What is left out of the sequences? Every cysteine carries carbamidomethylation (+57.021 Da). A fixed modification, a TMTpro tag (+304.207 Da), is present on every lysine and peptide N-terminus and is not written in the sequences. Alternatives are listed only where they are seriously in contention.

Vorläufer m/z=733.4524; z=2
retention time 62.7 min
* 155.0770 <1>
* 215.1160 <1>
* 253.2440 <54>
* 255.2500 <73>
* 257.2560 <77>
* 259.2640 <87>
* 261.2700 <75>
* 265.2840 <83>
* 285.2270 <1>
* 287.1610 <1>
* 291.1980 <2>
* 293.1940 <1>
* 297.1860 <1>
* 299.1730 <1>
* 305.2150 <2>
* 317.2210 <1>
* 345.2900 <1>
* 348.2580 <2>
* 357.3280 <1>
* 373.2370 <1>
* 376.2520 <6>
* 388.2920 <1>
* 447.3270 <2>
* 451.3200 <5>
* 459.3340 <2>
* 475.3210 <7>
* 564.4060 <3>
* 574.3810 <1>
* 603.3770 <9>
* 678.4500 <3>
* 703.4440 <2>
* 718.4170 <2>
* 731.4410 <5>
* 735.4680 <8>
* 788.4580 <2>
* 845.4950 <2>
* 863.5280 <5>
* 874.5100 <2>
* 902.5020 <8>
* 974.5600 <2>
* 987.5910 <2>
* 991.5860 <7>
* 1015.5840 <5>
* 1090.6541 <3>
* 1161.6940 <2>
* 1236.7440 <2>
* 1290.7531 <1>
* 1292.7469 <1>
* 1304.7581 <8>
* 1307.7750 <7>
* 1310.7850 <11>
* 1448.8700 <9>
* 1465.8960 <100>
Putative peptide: AVQQGNIK, probability 0.90
PTMs: only the fixed ones
Formula: C52[13C]14H114N14[15N]4O18
Calculated monoisotopic mass: 1464.8910 Da
Error: -0.5 ppm
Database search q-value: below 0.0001
Taxon: Cricetulus griseus
Neutral mass: 1464.890 Da
Residues the ladder does not order: none
Annotation: 305.22 = tag ion, 348.26 = a1, 376.25 = b1, 447.33 = a2, 451.32 = y1, 475.32 = b2, 564.41 = y2, 603.38 = b3, 678.45 = y3, 703.44 = a4, 731.44 = b4, 735.47 = y4, 788.46 = b5, 863.53 = y5, 874.51 = a6, 902.50 = b6, 974.56 = y6-NH3, 987.59 = a7, 991.59 = y6, 1015.58 = b7, 1090.65 = y7, 1465.90 = precursor

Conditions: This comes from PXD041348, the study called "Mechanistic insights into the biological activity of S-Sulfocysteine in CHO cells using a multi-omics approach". The sample comes from Cricetulus griseus. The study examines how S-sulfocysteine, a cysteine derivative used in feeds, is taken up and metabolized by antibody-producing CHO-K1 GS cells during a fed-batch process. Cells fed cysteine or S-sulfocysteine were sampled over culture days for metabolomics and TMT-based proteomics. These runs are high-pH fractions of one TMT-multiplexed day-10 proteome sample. Sample details: run type: fraction series; strain: CHO-K1 GS; material: cells; extract: tryptic peptides, high pH reversed-phase fraction; fraction: fraction 3. Enzymatic digestion was performed using trypsin. Instrument = timsTOF Pro.